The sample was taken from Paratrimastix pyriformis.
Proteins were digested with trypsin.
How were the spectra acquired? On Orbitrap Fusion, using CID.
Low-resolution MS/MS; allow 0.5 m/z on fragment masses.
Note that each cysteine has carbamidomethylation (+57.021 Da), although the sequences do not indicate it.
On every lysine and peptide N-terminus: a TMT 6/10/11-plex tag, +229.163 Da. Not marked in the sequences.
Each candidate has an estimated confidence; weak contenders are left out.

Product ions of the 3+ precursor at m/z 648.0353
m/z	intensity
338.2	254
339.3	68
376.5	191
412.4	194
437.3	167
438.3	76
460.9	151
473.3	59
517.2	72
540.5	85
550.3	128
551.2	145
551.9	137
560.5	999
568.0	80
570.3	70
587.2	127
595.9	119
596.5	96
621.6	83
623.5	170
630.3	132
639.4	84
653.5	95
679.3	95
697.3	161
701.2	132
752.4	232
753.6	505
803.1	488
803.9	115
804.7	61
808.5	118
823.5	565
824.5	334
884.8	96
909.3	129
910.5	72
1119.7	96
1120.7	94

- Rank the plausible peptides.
  FYIVAPLTEEIVYR
Estimated confidence: 99%

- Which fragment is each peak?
  338.2 [y2], 437.3 [y3], 550.3 [y4], 679.3 [y5], 808.5 [y6], 909.3 [y7], 1119.7 [y9], 560.5 [y9++], 595.9 [y10++], 653.5 [b3], 752.4 [b4], 823.5 [b5], 412.4 [b5++], 460.9 [b6++], 517.2 [b7++], 568.0 [b8++], 697.3 [b10++], 753.6 [b11++], 803.1 [b12++], 884.8 [b13++], 623.5 [b9-H2O++], 824.5 [b5 13C], 910.5 [y7 13C]

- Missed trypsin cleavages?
  None were missed.

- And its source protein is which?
  intramembrane prenyl-peptidase Rce1 (PAPYR_3890, A0ABQ8UR61), residues 134 to 147.

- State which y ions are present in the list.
  y2, y3, y4, y5, y6, y7, y9 and y10.